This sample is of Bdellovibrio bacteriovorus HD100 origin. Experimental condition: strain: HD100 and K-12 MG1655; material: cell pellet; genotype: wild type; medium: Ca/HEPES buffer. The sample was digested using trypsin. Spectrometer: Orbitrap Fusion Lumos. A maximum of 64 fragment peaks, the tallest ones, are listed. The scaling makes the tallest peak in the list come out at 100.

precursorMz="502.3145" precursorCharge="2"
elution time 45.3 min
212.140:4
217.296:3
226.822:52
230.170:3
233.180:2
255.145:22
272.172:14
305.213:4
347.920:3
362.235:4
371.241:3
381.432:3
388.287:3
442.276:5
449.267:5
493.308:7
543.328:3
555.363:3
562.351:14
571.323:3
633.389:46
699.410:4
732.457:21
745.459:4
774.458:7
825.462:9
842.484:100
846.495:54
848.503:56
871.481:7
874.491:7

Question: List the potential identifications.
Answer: [TMTpro]-GSLAVPR - firm, 99%

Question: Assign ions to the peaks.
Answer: 272.17 y2, 371.24 y3, 442.28 y4, 555.36 y5, 362.24 b1, 449.27 b2, 562.35 b3, 633.39 b4, 732.46 b5, 255.15 y2-NH3, 493.31 prec-H2O++, 305.21 intact tag

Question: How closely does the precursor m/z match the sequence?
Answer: The m/z calculates to 502.3146, so the error is -0.2 ppm.

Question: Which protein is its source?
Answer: Putative hemagglutinin/hemolysin-related protein (Bd0209, Q6MR86), residues 1073 to 1079.

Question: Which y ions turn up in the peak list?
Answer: y2, y3, y4 and y5.